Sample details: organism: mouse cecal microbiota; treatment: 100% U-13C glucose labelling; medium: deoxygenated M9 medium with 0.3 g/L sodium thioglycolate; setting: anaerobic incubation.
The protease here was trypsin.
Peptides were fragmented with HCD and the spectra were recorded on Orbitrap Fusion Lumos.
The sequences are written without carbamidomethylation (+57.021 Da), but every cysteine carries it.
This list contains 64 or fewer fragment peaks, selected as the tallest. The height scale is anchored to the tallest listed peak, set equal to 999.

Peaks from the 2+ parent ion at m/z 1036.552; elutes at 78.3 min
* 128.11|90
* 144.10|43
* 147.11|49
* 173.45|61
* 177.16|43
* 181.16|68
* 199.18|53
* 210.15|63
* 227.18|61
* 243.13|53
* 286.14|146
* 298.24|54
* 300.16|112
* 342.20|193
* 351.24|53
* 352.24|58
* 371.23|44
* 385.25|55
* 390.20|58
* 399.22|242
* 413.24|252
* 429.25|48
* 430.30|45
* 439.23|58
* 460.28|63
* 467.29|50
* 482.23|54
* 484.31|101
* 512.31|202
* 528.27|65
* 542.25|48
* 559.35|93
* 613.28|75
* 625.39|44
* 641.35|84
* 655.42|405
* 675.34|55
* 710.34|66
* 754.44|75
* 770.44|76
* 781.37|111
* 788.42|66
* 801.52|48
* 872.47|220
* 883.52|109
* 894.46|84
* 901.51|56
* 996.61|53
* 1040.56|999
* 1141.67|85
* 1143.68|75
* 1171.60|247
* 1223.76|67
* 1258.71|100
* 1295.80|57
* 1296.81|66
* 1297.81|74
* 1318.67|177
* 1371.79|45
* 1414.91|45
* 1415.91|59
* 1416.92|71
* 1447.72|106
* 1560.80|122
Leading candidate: LLDAVLEFMPAPTDVEAIK - firm, 99%
Modified residues: none
Molecular formula: C95H154N20O29S
Matched intensity: 59%
Backbone bonds with an ion: 12 of 18
Measured neutral mass: 2071.089 Da
Order not shown by the fragments: P10-A11, P12-D14, E16-I18
Assigned peaks: y1+ at 147.11, y4+ at 460.28, y5+ at 559.35, y8+ at 872.47, y10+ at 1040.56, y11+ at 1171.60, y12+ at 1318.67, y13+ at 1447.72, y14+ at 1560.80, b2+ at 227.18, b3+ at 342.20, b4+ at 413.24, b5+ at 512.31, b6+ at 625.39, b7+ at 754.44, b8+ at 901.51, a2+ at 199.18, a4+ at 385.25, a5+ at 484.31, int. LE at 243.13, int. DAV at 286.14, int. LDA at 300.16, int. LEF at 390.20, int. LDAV at 399.22, int. PAPTD at 482.23, int. PTDVE at 542.25, int. PTDVEA at 613.28